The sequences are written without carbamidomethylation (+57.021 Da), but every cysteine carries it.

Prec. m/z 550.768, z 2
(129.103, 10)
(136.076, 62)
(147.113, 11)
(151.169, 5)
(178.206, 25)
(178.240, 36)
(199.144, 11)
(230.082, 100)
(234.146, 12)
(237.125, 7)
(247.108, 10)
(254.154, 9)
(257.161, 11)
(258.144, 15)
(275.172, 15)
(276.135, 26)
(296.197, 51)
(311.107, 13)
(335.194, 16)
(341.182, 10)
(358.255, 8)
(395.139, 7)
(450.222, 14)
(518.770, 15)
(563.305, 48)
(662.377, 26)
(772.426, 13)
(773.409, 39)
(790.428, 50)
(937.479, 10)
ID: YM[Oxidation]QVLDTSK
Conf.: 99%
Matched intensity: 51% | Protein: Uncharacterized protein LOC113499855 isoform X1 (LOC113499855, A0A7E5W6T6) | Species: Trichoplusia ni | Precursor neutral mass: 1099.521 Da | Stretches of unproven order: none
Peak annotations: 129.103 = y1-H2O, 136.076 = immonium Y, 147.113 = y1, 234.146 = y2, 247.108 = b2-CH4SO, 311.107 = b2, 335.194 = y3, 450.222 = y4, 518.770 = precursor-CH4SO++, 563.305 = y5, 662.377 = y6, 772.426 = y7-H2O, 773.409 = y7-NH3, 790.428 = y7, 937.479 = y8

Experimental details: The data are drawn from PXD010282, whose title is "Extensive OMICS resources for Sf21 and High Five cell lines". The study's record names Spodoptera frugiperda and Trichoplusia ni. Conditions of this sample: strain: High Five; material: cells; extract: tryptic peptides, high pH reversed-phase prefractionated; method: MaxQuant Andromeda peak list, HCD FTMS. Proteins were digested with trypsin. Fragments with a clear isotope pattern were recalculated as singly charged ions.